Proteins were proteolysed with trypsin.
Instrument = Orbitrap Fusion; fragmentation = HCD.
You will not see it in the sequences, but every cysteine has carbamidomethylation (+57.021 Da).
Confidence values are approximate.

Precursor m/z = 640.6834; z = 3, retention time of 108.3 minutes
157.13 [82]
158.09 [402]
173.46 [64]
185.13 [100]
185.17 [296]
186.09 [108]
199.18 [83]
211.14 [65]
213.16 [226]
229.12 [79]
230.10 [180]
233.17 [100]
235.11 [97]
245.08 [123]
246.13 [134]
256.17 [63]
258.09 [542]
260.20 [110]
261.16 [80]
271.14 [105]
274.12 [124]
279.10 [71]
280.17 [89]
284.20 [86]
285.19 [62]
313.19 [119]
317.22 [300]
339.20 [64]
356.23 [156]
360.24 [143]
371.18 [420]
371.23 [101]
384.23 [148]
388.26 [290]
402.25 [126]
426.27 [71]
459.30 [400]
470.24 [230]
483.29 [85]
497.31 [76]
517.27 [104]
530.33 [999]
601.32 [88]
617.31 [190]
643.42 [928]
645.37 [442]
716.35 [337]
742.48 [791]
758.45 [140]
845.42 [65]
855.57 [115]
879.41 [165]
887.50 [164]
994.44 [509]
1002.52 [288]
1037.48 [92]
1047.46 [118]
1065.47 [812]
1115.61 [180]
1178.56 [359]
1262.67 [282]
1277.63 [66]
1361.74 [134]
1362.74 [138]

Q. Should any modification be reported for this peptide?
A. No, there is none to report.

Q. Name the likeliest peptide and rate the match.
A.
  KLETEDYDAIVLAAAGLK (confidence 99%)

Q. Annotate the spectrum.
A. int. AI-CO 157.13, int. AI 185.13, int. IV-CO 185.17, int. IV 213.16, int. ED 245.08, int. LAA 256.17, y2 260.20, int. AAAG 271.14, int. DY 279.10, int. AIV 284.20, int. AAGL 313.19, y3 317.22, b3 371.23, y4 388.26, y5 459.30, y15+++ 517.27, y6 530.33, b5 601.32, y7 643.42, b6 716.35, y8 742.48, y9 855.57, b7 879.41, b8 994.44, a9 1037.48, b9-H2O 1047.46, b9 1065.47, b10 1178.56, b11 1277.63
Likely also present: NAPCIVFIDEIDAVGRK [z=3] - b2 186.09, y3 360.24, y6 645.37, y7 758.45, y8 887.50, y9 1002.52, y10 1115.61, y11 1262.67, y12 1361.74